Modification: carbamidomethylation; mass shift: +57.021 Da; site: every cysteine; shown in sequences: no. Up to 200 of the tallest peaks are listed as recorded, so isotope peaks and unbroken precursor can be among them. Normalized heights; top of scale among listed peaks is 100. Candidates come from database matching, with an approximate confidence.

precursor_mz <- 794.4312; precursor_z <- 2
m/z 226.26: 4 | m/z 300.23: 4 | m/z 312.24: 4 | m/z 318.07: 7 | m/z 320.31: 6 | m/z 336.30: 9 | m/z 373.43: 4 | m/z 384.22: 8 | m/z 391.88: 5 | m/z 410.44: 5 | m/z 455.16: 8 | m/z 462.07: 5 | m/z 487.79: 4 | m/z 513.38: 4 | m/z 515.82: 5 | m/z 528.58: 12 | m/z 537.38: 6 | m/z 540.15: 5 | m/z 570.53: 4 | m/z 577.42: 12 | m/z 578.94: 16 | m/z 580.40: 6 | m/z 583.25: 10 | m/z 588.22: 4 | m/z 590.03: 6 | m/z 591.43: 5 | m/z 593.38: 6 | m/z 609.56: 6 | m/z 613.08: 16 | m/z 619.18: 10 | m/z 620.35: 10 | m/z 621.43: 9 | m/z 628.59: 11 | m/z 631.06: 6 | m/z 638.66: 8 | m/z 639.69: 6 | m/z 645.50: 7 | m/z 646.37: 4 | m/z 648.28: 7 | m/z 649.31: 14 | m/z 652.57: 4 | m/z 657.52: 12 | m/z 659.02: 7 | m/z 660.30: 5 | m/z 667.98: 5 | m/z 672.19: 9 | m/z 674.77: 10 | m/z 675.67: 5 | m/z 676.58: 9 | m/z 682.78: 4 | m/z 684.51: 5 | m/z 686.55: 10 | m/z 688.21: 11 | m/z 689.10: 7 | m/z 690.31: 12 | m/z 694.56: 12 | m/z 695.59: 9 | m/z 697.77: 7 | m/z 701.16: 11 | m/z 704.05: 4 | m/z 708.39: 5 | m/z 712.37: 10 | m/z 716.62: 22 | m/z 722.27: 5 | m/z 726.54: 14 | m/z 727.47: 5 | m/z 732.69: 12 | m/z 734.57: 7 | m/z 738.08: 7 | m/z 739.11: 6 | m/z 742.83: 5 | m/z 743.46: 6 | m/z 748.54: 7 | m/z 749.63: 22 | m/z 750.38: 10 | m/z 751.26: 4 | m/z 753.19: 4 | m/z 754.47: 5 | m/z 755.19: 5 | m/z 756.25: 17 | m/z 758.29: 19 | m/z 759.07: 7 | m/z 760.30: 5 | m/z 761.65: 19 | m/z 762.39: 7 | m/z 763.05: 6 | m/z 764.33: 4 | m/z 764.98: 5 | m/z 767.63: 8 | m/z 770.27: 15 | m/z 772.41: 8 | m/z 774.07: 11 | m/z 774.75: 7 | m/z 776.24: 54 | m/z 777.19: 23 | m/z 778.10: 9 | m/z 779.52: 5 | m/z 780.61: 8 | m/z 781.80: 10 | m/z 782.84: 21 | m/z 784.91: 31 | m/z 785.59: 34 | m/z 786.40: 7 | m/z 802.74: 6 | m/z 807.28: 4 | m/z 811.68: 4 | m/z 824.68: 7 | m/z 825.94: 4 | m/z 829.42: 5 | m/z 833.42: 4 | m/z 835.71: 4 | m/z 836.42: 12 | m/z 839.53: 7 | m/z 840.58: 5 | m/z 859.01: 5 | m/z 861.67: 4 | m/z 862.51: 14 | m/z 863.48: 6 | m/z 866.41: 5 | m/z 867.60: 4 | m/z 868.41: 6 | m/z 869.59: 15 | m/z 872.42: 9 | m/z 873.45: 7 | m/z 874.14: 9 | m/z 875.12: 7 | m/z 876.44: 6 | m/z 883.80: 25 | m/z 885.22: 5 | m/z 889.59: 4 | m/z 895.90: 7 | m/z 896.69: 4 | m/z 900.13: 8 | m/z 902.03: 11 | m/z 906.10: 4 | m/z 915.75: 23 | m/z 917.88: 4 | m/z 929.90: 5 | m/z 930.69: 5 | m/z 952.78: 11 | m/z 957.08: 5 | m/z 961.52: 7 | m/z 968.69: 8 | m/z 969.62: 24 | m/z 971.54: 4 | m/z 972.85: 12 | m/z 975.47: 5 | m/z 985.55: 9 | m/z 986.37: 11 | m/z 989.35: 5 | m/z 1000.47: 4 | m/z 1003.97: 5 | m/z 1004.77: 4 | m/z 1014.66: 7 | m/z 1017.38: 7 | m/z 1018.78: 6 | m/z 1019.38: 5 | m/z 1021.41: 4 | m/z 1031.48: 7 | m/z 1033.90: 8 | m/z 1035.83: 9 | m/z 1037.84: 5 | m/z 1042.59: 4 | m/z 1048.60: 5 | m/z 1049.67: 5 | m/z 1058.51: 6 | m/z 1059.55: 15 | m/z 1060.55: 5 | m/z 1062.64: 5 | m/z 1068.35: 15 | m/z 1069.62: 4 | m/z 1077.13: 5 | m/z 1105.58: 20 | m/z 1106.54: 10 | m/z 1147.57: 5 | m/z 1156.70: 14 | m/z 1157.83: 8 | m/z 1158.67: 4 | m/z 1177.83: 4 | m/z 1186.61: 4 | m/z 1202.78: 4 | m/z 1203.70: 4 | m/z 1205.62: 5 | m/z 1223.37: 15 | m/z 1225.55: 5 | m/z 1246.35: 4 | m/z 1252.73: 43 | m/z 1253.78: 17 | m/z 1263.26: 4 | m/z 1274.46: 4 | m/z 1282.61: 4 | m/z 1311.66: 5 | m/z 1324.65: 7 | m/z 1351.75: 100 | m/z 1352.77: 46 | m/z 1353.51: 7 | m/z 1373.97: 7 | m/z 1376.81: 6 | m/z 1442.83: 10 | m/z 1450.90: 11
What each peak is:
y7	749.63
y8	862.51
y9	961.52
y10	1048.60
y11	1105.58
y12	1252.73
y13	1351.75
y13^2	676.58
y14	1450.90
b3	336.30
b7	726.54
b8	839.53
b9	968.69
b11	1156.70
b7-H2O	708.39
parent-H2O^2	785.59
b7 iso1	727.47
b8 iso1	840.58
y8 iso1	863.48
y11 iso1	1106.54
b11 iso1	1157.83
y12 iso1	1253.78
y13 iso1	1352.77
Top candidate: HVVFGSVIEGMSVVK (prob. 0.99)
Formula: C72H118N18O20S
Calculated monoisotopic mass: 1586.8490 Da
Share of listed intensity explained: 23%
Bond coverage: 10 of 14
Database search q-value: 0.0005
Order not fixed by the main ion series: G10-M11, S12-K15

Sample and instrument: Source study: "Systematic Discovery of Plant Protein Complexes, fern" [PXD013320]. Taxonomy: Ceratopteris richardii. Recorded for this sample: run type: fraction series; material: frond extract; extract: native extract, size exclusion chromatography. The digesting enzyme was trypsin. Acquired on Orbitrap Fusion. Fragment m/z values are accurate only to about 0.5.